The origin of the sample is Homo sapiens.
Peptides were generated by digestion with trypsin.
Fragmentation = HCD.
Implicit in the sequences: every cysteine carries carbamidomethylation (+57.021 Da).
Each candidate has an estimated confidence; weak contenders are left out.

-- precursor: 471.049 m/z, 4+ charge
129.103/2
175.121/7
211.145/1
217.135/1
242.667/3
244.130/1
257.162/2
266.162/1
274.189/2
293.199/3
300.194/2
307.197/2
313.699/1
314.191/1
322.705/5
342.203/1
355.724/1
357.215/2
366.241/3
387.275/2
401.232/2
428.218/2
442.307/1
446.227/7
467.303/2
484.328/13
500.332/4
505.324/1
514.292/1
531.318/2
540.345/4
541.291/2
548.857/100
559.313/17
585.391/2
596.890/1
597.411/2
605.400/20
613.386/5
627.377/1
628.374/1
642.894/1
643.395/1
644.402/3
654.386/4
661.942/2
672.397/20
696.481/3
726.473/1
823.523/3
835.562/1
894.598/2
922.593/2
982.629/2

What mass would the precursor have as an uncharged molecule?
Neutral mass = 4 × (m/z − 1.00728) = 1880.167 Da.

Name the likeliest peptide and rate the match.
* TTKDIILPFRVIPLVR, very strong

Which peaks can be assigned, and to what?
175.121 (y1) | 211.145 (int(LP)) | 242.667 (y4^2) | 244.130 (int(KD)) | 257.162 (y2-NH3) | 274.189 (y2) | 342.203 (int(DII)) | 357.215 (int(KDI)) | 366.241 (y9^3) | 387.275 (y3) | 401.232 (int(PFR)) | 428.218 (b4-H2O) | 446.227 (b4) | 467.303 (y4-NH3) | 484.328 (y4) | 500.332 (y8^2) | 531.318 (a5) | 540.345 (y9-NH3^2) | 548.857 (y9^2) | 559.313 (b5) | 596.890 (y10-NH3^2) | 597.411 (y5) | 605.400 (y10^2) | 613.386 (int(PFRVI)) | 642.894 (b11^2) | 643.395 (b11^2 isotope) | 644.402 (a6) | 654.386 (b6-H2O) | 661.942 (y11^2) | 672.397 (b6) | 696.481 (y6) | 835.562 (y7-NH3) | 982.629 (y8-NH3)

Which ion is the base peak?
m/z 548.857 corresponds to y9^2, i.e. the last 9 residues (PFRVIPLVR), charge 2+.